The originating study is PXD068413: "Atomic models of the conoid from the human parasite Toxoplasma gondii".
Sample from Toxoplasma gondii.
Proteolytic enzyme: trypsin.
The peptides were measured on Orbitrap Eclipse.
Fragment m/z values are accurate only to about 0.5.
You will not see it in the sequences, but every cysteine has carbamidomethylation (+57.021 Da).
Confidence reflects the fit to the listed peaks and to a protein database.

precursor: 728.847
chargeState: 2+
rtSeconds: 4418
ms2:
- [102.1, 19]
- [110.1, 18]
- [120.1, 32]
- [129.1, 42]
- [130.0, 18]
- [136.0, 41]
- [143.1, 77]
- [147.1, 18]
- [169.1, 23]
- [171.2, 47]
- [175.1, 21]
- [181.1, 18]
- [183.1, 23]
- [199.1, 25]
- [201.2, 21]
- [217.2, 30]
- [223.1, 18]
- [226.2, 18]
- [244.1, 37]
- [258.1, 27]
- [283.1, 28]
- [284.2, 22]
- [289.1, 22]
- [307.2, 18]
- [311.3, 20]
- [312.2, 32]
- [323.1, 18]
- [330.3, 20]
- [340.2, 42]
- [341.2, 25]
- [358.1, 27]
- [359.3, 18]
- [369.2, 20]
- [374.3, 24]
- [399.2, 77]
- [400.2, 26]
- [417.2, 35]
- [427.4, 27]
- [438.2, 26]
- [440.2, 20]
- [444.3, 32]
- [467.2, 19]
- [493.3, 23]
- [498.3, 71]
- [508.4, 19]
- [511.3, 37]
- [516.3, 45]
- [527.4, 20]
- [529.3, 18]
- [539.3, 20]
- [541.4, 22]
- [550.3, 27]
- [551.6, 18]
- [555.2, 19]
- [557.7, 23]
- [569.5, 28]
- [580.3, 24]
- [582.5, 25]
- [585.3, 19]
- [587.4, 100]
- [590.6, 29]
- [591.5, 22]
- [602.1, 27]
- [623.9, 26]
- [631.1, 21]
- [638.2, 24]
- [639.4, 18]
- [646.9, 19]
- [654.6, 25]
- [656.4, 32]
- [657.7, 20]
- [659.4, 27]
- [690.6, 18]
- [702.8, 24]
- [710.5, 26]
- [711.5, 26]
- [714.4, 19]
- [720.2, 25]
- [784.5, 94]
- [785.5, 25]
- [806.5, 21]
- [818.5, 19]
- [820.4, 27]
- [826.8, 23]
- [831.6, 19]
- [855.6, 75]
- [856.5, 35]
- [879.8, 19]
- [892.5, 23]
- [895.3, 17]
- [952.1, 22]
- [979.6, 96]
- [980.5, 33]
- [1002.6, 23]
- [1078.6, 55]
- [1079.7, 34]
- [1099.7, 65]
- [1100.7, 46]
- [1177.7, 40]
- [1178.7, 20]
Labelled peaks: 147.1 [y(1)]; 498.3 [y(4)]; 656.4 [y(6)]; 784.5 [y(8)]; 855.6 [y(9)]; 1002.6 [y(10)]; 1099.7 [y(11)]; 244.1 [b(2)]; 358.1 [b(3)]; 129.1 [y(1)-H2O]; 710.5 [y(7)-NH3]; 226.2 [b(2)-H2O]; 340.2 [b(3)-H2O]; 438.2 [b(4)-NH3]; 585.3 [b(5)-NH3]; 102.1 [a(1)]; 330.3 [a(3)]; 427.4 [a(4)]; 720.2 [parent-H2O^2+]; 120.1 [immonium F]; 785.5 [y(8) isotope]; 856.5 [y(9) isotope]; 1100.7 [y(11) isotope]
Candidate: ENNPFAGAGTGFFK
Match confidence: almost certain, 99%
Modified residues: none
Calculated monoisotopic mass: 1455.6783 Da
Share of listed intensity explained: 28%
Measured neutral mass: 1455.679 Da
Residues the ladder does not order: E1-N2, G7-A8, G9-T10, G11-F13